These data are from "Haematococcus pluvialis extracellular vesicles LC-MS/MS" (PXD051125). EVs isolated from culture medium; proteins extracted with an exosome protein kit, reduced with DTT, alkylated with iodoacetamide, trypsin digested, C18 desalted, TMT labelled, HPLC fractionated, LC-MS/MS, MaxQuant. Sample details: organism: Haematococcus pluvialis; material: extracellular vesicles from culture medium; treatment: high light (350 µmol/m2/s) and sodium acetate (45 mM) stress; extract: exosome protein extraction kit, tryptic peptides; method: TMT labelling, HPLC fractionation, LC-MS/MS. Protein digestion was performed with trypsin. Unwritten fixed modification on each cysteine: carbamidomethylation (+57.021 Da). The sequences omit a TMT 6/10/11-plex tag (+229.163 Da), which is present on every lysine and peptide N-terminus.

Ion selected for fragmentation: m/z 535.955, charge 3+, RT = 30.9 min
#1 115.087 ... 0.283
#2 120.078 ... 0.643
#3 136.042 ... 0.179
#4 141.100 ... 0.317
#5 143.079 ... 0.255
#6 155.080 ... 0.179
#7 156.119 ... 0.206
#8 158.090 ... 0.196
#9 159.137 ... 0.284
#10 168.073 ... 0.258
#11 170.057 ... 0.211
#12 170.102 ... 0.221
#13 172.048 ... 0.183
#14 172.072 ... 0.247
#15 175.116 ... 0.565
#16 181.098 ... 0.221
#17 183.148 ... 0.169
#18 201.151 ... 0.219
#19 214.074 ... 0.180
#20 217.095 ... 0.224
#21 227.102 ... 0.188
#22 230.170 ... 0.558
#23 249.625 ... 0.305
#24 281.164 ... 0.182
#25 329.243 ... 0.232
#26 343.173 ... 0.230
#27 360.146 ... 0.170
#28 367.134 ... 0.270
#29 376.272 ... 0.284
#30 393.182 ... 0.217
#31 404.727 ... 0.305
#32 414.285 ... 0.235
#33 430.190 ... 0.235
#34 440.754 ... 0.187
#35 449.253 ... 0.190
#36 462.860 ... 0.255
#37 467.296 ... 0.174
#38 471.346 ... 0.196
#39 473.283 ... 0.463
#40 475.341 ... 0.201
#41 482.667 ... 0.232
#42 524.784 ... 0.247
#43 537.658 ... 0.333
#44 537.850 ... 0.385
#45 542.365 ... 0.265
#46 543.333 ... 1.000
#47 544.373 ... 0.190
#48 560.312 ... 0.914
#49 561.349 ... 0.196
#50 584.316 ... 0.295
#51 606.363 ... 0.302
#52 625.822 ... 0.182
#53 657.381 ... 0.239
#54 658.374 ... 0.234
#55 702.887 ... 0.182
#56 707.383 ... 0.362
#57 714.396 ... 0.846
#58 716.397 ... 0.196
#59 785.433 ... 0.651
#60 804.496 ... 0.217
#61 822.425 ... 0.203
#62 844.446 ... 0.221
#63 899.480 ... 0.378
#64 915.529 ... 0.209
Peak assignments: 175.12 (y1 +R), 473.28 (y4 +LGQ), 560.31 (y5 +S), 707.38 (y6 +F), 329.24 (b1 +V), 543.33 (b3 +VD), 657.38 (b4 +N), 714.40 (b5 +G), 785.43 (b6 +A), 899.48 (b7 +N), 158.09 (y1-NH3), 343.17 (y3-NH3), 120.08 (F immonium), 230.17 (whole tag)
Leading candidate: VVDNGANFSLGQR, 0.99
PTMs: only the fixed ones
Formula: C66[13C]4H113N20[15N]O22
Calculated monoisotopic mass: 1604.8474 Da
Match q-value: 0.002
Protein: ABC transporter, multidrug resistance associated protein (HaLaN_19807, A0A699ZUG8)
Protein positions: 636-648
Neutral mass: 1604.843 Da